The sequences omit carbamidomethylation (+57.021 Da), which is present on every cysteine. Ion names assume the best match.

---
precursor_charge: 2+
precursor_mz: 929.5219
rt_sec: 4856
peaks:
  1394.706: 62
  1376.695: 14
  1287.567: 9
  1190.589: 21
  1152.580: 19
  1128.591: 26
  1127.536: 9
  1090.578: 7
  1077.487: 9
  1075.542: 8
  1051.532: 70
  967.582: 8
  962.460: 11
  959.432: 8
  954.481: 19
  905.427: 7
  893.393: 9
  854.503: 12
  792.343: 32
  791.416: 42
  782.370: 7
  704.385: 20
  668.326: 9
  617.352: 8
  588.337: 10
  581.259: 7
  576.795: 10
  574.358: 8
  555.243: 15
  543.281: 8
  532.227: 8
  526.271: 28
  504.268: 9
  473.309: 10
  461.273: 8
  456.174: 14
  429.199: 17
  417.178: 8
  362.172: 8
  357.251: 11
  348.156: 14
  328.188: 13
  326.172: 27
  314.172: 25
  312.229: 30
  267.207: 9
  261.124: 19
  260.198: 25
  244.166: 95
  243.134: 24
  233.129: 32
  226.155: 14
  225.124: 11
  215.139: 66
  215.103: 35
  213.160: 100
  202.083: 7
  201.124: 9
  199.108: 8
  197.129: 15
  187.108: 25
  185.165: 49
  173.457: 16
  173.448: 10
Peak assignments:
b2	213.16
y2	244.17
a2	185.17
b3	312.23
int. DIP	326.17
y2-H2O	226.16
int. VLD	328.19
b8	854.50
y3	357.25
b9	967.58
Potential peptides:
1. VLVLDKGEIQQYDIPK (90%)
Molecular formula: C85H140N20O26; Calculated monoisotopic mass: 1857.0248 Da; Species: Fusobacterium nucleatum; Stretches of unproven order: V1-L2, L4-E8, Q10-D13, P15-K16

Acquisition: The sample originates from Fusobacterium nucleatum subsp. nucleatum ATCC 23726. Proteolytic enzyme: trypsin. These are HCD spectra acquired on Orbitrap Fusion.